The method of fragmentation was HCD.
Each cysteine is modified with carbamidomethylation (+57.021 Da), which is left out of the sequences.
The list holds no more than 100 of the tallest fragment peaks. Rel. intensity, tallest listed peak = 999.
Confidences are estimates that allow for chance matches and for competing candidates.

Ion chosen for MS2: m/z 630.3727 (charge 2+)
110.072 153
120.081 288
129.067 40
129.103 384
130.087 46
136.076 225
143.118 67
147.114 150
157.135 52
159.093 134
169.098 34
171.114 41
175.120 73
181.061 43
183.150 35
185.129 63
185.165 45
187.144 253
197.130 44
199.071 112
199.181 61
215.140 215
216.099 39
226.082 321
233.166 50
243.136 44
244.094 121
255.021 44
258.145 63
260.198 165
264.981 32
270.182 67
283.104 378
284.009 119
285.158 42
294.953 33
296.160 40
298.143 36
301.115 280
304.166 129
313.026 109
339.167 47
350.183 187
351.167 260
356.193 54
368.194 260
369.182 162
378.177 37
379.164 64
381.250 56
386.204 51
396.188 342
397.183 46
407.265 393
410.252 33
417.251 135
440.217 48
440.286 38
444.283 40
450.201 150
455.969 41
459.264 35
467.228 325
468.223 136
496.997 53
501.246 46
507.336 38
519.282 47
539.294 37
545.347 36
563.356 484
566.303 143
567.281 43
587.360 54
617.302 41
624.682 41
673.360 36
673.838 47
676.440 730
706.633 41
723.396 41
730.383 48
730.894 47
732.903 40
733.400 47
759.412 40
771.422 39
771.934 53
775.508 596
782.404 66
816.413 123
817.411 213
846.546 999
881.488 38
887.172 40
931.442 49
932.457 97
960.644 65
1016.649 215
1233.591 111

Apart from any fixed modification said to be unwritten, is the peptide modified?
No, there is none to report.

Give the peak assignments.
  147.11 y1
  260.20 y2
  407.27 y3
  563.36 y5
  676.44 y6
  775.51 y7
  846.55 y8
  1016.65 y10
  244.09 b2
  301.12 b3
  129.10 y1-H2O
  130.09 y1-NH3
  226.08 b2-H2O
  283.10 b3-H2O
  396.19 b4-H2O
  467.23 b5-H2O
  567.28 b6-NH3
  216.10 a2
  143.12 int(GL-CO)
  157.14 int(LA-CO)
  171.11 int(GL)
  185.13 int(LA)
  270.18 int(VIG)
  285.16 int(NGL)
  304.17 int(GVF)
  356.19 int(NGLA)
  417.25 int(IGVF)
  120.08 imm F

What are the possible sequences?
ENGLAVIGVFLK 99%

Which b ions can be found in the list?
b2 and b3.